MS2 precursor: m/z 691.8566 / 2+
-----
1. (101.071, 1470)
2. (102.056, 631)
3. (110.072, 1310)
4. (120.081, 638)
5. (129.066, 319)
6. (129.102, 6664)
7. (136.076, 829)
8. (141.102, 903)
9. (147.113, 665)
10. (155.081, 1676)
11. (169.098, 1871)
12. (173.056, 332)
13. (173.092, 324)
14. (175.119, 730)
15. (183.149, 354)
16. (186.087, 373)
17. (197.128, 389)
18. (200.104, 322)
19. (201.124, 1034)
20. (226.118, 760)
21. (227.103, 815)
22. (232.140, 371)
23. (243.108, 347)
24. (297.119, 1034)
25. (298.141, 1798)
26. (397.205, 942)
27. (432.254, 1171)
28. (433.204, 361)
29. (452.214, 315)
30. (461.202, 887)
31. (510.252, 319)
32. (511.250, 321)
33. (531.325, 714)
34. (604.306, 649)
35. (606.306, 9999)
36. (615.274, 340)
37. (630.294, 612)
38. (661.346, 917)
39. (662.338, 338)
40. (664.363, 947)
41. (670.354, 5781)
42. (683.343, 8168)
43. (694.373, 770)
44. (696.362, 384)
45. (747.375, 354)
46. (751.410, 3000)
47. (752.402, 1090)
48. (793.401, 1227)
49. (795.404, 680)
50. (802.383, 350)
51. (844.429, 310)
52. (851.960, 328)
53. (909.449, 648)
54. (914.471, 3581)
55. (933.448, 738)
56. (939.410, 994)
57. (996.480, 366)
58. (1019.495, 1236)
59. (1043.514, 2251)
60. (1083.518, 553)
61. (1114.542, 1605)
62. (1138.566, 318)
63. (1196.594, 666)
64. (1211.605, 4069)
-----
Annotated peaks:
175.119: y1 +R
232.140: y2 +G
432.254: y4 +SL
531.325: y5 +V
751.410: y7 +GY
914.471: y8 +Y
1043.514: y9 +E
1114.542: y10 +A
1211.605: y11 +P
606.306: y11^2
452.214: b4-NH3
615.274: b5-NH3
933.448: b8-H2O
683.343: p-NH3^2
141.102: PA-CO internal
169.098: PA internal
201.124: SL internal
298.141: PAE internal
461.202: PAEY internal
102.056: Imm-E
136.076: Imm-Y
Possible identities:
- (+43.01)-KPAEYGYVSLGR	high, 99%
Formula: C62H95N17O19 | Calculated monoisotopic mass: 1381.6990 Da | Precursor error: -0.3 ppm | Bonds covered: 9 of 11 | Protein match: CCAAT/enhancer-binding protein beta (CEBPB, P17676) | Observed mass: 1381.699 Da | Stretches of unproven order: G6-Y7, S9-L10

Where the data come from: The sample derives from Homo sapiens. Protease for the digest: trypsin. The spectra were recorded with HCD fragmentation.